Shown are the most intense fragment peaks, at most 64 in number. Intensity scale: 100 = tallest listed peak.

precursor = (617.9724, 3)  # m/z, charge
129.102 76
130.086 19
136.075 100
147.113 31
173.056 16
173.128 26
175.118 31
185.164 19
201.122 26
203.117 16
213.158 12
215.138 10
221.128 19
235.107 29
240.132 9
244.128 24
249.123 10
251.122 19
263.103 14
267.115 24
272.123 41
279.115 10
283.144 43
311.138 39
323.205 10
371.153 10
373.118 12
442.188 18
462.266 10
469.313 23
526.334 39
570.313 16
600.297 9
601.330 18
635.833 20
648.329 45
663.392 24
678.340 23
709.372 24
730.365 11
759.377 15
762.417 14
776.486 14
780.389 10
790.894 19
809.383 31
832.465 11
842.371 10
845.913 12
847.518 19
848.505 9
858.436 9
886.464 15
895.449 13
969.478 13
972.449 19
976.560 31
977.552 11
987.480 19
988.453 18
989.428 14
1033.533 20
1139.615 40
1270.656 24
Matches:
1. DGVYFMYEALHGPPKK | almost certain
Mods: none
Elemental formula: C87H126N20O23S
Explained intensity: 44%
Bond coverage: 12 of 15
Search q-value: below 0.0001
Protein: Adenylosuccinate synthetase isozyme 1 (Adss1, P28650)
Species: Mus musculus
Precursor neutral mass: 1850.895 Da
Annotation: y1-H2O (129.10) | y1-NH3 (130.09) | imm Y (136.08) | y1 (147.11) | b2 (173.06) | a3 (244.13) | b3 (272.12) | internal PPK (323.21) | y4 (469.31) | y5 (526.33) | y10^2 (570.31) | y11^2 (635.83) | y6 (663.39) | y12^2 (709.37) | y7 (776.49) | y13^2 (790.89) | y8 (847.52) | y9 (976.56) | y10 (1139.62) | y11 (1270.66)

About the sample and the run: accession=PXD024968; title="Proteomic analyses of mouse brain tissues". Taxon: Mus musculus. The proteins had been digested by trypsin. Instrument: Q Exactive HF, HCD.